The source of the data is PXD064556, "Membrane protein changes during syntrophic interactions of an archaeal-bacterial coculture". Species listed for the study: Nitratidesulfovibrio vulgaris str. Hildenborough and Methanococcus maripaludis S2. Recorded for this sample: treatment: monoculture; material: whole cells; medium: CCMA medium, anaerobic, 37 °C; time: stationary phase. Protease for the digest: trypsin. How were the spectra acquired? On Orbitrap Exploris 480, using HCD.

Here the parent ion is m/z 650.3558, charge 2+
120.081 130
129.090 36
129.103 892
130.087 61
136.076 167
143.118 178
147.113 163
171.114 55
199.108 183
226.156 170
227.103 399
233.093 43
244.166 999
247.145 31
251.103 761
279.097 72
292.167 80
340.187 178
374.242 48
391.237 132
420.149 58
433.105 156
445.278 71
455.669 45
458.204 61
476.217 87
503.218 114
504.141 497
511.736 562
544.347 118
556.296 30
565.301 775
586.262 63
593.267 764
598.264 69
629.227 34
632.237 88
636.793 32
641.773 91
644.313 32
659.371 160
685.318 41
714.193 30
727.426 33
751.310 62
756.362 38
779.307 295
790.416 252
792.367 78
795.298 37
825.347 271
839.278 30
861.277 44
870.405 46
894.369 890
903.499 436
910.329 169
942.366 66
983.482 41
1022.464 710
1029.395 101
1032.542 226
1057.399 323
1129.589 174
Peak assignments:
- 129.103: y_1-H2O
- 130.087: y_1-NH3
- 143.118: a_2
- 147.113: y_1
- 171.114: b_2
- 340.187: internal-PEL
- 374.242: y_3
- 445.278: y_4
- 544.347: y_5
- 556.296: y_10-H2O^2
- 565.301: y_10^2
- 659.371: y_6
- 756.362: b_7
- 790.416: y_7
- 903.499: y_8
- 1032.542: y_9
- 1129.589: y_10
Proposed sequence: AVPELMDVANIK
Probability: 99%
Elemental formula: C57H98N14O18S
Explained intensity: 29%
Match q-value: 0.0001
From protein: Glutamyl-tRNA(Gln) amidotransferase subunit D (gatD, P61400)
Residues: 108-119